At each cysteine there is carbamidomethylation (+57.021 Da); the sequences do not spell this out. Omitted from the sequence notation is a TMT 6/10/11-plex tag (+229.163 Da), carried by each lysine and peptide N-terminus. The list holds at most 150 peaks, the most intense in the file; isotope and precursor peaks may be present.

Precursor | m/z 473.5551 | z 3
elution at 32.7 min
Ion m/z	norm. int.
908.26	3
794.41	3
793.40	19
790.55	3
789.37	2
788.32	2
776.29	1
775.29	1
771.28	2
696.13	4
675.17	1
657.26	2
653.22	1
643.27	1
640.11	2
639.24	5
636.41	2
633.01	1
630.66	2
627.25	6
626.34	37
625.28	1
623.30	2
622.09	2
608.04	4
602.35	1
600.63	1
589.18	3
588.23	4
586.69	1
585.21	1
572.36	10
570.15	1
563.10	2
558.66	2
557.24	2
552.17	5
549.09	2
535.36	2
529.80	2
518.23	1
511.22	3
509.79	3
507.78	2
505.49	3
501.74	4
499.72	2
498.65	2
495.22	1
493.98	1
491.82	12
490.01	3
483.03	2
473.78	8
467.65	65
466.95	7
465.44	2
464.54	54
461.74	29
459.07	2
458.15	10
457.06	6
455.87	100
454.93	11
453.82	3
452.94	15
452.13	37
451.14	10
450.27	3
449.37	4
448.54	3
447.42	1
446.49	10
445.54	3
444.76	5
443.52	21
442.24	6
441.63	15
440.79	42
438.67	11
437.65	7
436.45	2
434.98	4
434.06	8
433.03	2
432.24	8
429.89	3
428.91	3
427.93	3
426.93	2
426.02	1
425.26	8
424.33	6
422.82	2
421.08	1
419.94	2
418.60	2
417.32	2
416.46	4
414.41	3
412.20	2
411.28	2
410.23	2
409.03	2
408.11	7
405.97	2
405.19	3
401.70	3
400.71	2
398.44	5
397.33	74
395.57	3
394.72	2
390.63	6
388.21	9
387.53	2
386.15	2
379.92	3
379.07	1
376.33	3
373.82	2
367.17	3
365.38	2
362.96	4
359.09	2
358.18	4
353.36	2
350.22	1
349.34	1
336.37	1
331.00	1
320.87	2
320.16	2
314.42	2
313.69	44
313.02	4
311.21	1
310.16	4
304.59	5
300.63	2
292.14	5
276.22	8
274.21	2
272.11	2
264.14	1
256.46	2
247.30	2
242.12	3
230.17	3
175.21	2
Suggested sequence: HGSDPGSM[Oxidation]ETR
How sure: 0.99
Modified residues: oxidation on M8 | Molecular formula: C53[13C]4H92N17[15N]O22S | Mass error: -1.7 ppm | Protein: Glutaryl-CoA dehydrogenase, mitochondrial (Gcdh, A6IY64) | Residues: 193-203 | Taxon: Rattus norvegicus | Stretches of unproven order: P5-G6, T10-R11
Peak assignments:
- 276.22: y2
- 313.69: b4(2+)
- 367.17: b1
- 388.21: y3-NH3 or y7-H2O(2+)
- 397.33: y7(2+)
- 405.19: y3
- 424.33: b2
- 425.26: b7-H2O(2+)
- 434.06: b7(2+)
- 454.93: y8(2+)
- 467.65: precursor-H2O(3+)
- 511.22: b3
- 572.36: b9(2+)
- 626.34: b4
- 627.25: b4 M+1
- 639.24: y5
- 640.11: y5 M+1
- 793.40: y7
- 794.41: y7 M+1

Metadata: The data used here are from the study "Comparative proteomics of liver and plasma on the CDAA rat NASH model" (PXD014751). The sample originates from Rattus norvegicus. The sample: strain: Han Wistar (RjHan:WI); time: 12 weeks on diet; diet: CDAA and CSAA animals mixed in one TMT plex. Peptides were produced with trypsin as the protease. Fragmentation by CID; spectra measured on Orbitrap Fusion Lumos. Fragment tolerance: 0.5 m/z.